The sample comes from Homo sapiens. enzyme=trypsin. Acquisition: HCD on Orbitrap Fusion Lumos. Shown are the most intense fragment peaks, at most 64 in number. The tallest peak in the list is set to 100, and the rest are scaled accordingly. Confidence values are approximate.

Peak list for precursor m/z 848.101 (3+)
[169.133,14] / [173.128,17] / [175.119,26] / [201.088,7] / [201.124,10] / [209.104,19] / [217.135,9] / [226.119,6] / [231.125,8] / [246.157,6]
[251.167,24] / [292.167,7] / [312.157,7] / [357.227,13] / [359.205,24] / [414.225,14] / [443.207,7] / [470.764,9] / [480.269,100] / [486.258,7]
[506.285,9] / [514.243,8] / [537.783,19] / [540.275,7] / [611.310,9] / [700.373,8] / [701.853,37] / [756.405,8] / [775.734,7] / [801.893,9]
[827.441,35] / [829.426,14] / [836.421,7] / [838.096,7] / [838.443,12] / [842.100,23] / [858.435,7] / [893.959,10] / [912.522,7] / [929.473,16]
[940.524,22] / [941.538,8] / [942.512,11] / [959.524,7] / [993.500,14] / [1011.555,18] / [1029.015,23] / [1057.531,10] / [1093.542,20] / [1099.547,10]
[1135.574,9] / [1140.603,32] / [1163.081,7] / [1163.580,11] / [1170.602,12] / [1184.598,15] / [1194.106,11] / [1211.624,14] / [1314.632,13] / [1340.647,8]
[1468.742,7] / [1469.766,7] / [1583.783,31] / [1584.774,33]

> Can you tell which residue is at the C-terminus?
Arginine [R].

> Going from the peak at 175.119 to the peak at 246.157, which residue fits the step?
Observed difference: 71.038. Matching residue: alanine (A). Residue mass: 71.037.

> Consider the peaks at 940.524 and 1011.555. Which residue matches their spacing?
The residue matching the gap of 71.031 is alanine (A), residue mass 71.037.

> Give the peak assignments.
a2 = 173.128, y1 = 175.119, internal EA = 201.088, b2 = 201.124, y2 = 246.157, y4 2+ = 251.167, b3 = 357.227, y6 2+ = 359.205, b8 2+ = 414.225, b9 2+ = 470.764, y8 2+ = 480.269, b10 2+ = 506.285, y9 2+ = 537.783, b5-NH3 = 540.275, y6-NH3 = 700.373, y12 2+ = 701.853, b7 = 756.405, y14 2+ = 801.893, b8 = 827.441, y7-NH3 = 829.426, precursor-H2O 3+ = 842.100, y15 2+ = 858.435, y16 2+ = 893.959, y17 2+ = 929.473, b9 = 940.524, y8-NH3 = 942.512, y8 = 959.524, y18 2+ = 993.500, b10 = 1011.555, y19 2+ = 1029.015, y9-NH3 = 1057.531, y20 2+ = 1093.542, b20 2+ = 1099.547, b11 = 1140.603, y21-NH3 2+ = 1163.081, y21-NH3 2+ isotope = 1163.580, b22 2+ = 1184.598, y11-NH3 = 1314.632, b14 = 1468.742, b15 = 1583.783, y14-H2O = 1584.774

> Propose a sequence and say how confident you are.
SLREAQAALAEAQEDLESERVAR 99%

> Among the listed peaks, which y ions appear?
y1, y2, y4, y6, y8, y9, y12, y14, y15, y16, y17, y18, y19 and y20.